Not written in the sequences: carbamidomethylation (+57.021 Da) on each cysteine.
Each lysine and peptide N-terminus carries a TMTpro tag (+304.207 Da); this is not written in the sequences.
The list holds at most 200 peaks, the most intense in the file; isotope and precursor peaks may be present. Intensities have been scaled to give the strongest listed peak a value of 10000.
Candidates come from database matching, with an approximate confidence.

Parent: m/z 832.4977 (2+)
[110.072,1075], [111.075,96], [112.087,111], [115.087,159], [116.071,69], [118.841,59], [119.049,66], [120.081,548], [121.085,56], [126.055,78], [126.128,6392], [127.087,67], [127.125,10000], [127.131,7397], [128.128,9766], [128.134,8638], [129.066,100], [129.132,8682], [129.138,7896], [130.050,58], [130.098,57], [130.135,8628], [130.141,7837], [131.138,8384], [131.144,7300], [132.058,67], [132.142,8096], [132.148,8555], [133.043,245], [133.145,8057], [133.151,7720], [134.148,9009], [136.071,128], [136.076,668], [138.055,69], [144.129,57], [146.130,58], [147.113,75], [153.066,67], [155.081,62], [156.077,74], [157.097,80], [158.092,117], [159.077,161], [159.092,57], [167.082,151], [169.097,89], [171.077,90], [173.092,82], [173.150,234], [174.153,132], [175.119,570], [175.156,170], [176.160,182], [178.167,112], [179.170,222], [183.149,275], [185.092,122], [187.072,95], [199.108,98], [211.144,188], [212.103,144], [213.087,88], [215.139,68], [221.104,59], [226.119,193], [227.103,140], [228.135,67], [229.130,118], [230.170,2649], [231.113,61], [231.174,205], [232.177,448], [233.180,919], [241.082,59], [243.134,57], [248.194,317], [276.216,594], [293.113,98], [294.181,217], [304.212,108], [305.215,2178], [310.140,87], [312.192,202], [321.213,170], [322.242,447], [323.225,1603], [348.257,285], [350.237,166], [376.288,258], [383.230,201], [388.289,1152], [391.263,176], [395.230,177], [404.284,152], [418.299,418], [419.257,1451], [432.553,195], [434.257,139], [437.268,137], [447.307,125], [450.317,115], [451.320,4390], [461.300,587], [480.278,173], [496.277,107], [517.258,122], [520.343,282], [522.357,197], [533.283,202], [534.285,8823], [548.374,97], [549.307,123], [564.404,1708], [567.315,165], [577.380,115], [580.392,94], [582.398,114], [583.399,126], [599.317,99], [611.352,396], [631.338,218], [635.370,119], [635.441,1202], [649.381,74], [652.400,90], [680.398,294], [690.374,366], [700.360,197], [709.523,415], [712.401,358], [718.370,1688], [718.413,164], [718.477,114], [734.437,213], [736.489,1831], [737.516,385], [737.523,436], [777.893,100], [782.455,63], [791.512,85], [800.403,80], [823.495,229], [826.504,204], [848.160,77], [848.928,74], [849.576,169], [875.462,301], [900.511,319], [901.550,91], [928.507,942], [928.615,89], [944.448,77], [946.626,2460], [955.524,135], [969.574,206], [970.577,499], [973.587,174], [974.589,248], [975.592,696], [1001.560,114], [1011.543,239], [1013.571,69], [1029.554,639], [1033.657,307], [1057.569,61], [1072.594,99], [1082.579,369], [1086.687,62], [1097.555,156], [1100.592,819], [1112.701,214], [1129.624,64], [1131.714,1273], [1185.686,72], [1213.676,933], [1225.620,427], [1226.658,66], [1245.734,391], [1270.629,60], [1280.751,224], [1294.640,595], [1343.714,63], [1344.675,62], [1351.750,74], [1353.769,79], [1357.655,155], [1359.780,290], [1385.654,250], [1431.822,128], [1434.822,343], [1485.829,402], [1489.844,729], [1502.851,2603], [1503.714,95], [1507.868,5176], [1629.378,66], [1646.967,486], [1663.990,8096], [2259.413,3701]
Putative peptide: NDPSPITALK (0.99)
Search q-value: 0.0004
Protein match: Interferon regulatory factor 2-binding protein 1 (IRF2BP1, A0A9F5INV0)
Organism: Python bivittatus
Neutral mass: 1662.981 Da
Order not fixed by the main ion series: none
Ion assignments:
mz,ion
126.13,tag reporter
127.13,tag reporter
127.13,tag reporter
128.13,tag reporter
128.13,tag reporter
129.13,tag reporter
129.14,tag reporter
130.14,tag reporter
130.14,tag reporter
131.14,tag reporter
131.14,tag reporter
132.14,tag reporter
132.15,tag reporter
133.15,tag reporter
133.15,tag reporter
134.15,tag reporter
294.18,internal PIT-H2O
305.22,tag ion
312.19,internal PIT
383.23,internal PITA
391.26,a1
395.23,internal PSPI
419.26,b1
451.32,y1
496.28,internal PSPIT
517.26,b2-NH3
534.29,b2
564.40,y2
567.32,internal PSPITA
631.34,b3
635.44,y3
690.37,a4
700.36,b4-H2O
718.37,b4
718.48,y4-H2O
736.49,y4
823.50,parent-H2O^2
849.58,y5
900.51,a6
928.51,b6
928.62,y6-H2O
946.63,y6
1001.56,a7
1011.54,b7-H2O
1029.55,b7
1033.66,y7
1072.59,a8
1082.58,b8-H2O
1100.59,b8
1112.70,y8-H2O
1185.69,a9
1213.68,b9
1245.73,y9
1663.99,parent

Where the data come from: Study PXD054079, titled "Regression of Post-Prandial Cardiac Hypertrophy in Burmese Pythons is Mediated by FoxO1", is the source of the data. Sample organism: Python bivittatus. The protease here was trypsin. What were the spectra measured on? Q Exactive HF-X. Processing: isotope clusters collapsed and converted to charge 1; other peaks left as measured.